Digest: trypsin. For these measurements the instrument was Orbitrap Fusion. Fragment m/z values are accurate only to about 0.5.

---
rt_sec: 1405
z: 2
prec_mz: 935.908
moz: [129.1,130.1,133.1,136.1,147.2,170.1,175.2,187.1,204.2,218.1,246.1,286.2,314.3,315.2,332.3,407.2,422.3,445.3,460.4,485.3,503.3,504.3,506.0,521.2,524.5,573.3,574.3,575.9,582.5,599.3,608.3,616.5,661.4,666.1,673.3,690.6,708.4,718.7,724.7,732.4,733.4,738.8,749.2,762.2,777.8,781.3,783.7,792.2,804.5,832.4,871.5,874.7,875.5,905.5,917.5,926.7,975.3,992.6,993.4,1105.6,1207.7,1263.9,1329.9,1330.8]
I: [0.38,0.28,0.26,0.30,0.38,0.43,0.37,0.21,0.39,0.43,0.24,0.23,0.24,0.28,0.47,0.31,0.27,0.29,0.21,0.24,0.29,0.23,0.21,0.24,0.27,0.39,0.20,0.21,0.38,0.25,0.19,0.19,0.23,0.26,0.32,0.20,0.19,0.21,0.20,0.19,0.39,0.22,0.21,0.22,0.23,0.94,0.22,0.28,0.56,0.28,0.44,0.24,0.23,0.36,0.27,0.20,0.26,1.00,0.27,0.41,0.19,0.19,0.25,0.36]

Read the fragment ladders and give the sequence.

Charge 2+ and m/z 935.908 put the neutral mass of the precursor at 1869.801 Da.

In the y series, reading runs from the C-terminus and begins at water plus a proton (19.018):
y1 147.2: +128.2 = K/Q
y2 204.2: +57.0 = G
y3 332.3: +128.1 = K/Q
y4 445.3: +113.0 = L/I
y5 573.3: +128.0 = K/Q
y6 733.4: +160.1 = C(+57.02)
y7 804.5: +71.1 = A
y8 905.5: +101.0 = T
y9 992.6: +87.1 = S
y10 1105.6: +113.0 = L/I
Spacing between the final y ion and MH+: 765.2 = a stretch of undetermined residues

b ions: N-terminus first, starting mass one proton (1.007):
b2 246.1: +245.1 = a gap, perhaps M + N
b4 521.2: +275.1 = a gap, perhaps C(+57.02) + D, or F + K/Q, or K/Q + M(+15.99)
b5 608.3: +87.1 = S

b 608.3 plus y 1105.6 differs from the neutral mass plus two protons by 157.9 = a gap, perhaps A + S, or G + T

These steps get as far as <gap 245.1><gap 275.1>S<gap 157.9>LSTAC(cam)(K/Q)L(K/Q)G(K/Q), leaving the gaps open. Read L as L or I.

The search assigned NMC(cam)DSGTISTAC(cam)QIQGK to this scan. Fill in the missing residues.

245.1 = NM (calculated 245.083)
275.1 = C(cam)D (calculated 275.058)
157.9 = GT (calculated 158.069)
Whole peptide: calculated 1869.802 Da, measured 1869.801.

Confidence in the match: 99%
Assignments:
mz,ion
129.1,y1-H2O
147.2,y1
187.1,y2-NH3
204.2,y2
218.1,a2
246.1,b2
314.3,y3-H2O
315.2,y3-NH3
332.3,y3
445.3,y4
503.3,b4-H2O
521.2,b4
573.3,y5
608.3,b5
733.4,y6
749.2,b7-NH3
804.5,y7
905.5,y8
992.6,y9
993.4,y9 13C
1105.6,y10